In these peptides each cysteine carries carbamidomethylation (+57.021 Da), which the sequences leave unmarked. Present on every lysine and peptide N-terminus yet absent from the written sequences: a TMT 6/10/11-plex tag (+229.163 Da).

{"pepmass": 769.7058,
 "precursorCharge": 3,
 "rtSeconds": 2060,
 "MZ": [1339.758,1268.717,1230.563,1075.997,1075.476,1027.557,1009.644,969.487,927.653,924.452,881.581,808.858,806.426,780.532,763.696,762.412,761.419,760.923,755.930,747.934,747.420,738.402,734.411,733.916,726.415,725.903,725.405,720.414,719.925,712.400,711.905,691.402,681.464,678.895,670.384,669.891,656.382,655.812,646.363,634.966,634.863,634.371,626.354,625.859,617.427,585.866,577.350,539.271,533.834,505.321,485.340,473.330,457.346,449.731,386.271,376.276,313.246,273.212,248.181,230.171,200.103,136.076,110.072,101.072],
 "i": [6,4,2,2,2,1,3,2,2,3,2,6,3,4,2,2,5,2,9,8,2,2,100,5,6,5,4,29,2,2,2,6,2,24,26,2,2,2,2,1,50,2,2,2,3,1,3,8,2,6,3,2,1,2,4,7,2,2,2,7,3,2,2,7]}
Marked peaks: 376.276 (y1); 505.321 (y2); 691.402 (y3); 806.426 (y4); 969.487 (y5); 1230.563 (y7); 386.271 (b1); 485.340 (b2); 539.271 (b7^2+); 808.858 (b11^2+); 725.405 (b4-17); 457.346 (a2); 763.696 (precursor-18^3+); 136.076 (Imm-Y); 230.171 (intact tag)
Possible peptides:
1. RVPCGYDTCYDWEK - good, 90%
Modifications: only the fixed ones
Mass error: +3.9 ppm
Intensity explained: 15%
Cleavages seen: 8 of 13
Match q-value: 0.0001
Taxon: Rattus norvegicus
Precursor neutral mass: 2306.096 Da
Residues the ladder does not order: P3-D7, T8-C9

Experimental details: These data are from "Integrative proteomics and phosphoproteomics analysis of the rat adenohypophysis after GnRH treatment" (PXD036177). Source organism: Rattus norvegicus. Recorded for this sample: material: adenohypophysis; multiplexed conditions: negative control and GnRH (gonadorelin) treated. Digestion of the proteins employed trypsin. These are HCD spectra acquired on Q Exactive HF.